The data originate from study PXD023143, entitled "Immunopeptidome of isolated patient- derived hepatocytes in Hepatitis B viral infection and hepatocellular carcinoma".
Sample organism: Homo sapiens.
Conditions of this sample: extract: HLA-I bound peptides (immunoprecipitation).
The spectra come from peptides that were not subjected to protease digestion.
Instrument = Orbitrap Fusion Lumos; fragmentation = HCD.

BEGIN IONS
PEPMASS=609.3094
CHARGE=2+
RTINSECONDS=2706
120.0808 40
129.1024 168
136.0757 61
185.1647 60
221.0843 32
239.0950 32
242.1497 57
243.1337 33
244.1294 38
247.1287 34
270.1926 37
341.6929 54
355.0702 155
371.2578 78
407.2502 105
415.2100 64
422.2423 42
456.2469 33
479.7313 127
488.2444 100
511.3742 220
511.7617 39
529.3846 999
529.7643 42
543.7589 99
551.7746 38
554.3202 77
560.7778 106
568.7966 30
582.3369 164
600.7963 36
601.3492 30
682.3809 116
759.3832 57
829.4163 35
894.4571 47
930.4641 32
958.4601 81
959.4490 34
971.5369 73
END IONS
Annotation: {"479.7313": "b7 2+", "682.3809": "b5", "407.2502": "b3", "543.7589": "b8 2+", "958.4601": "b7", "554.3202": "b4", "415.2100": "b6 2+", "242.1497": "y2-H2O", "341.6929": "b5 2+", "894.4571": "b7-CH4SO", "120.0808": "F immonium", "270.1926": "b2", "600.7963": "prec-NH3 2+", "829.4163": "b6", "243.1337": "y2-NH3", "930.4641": "a7"}
First choice: RLHFQM(ox)EQI (confident, 99%)
Modified residues: oxidation on M6; Monoisotopic mass: 1216.6023 Da; Mass error: +1.6 ppm; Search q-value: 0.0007; Species: Homo sapiens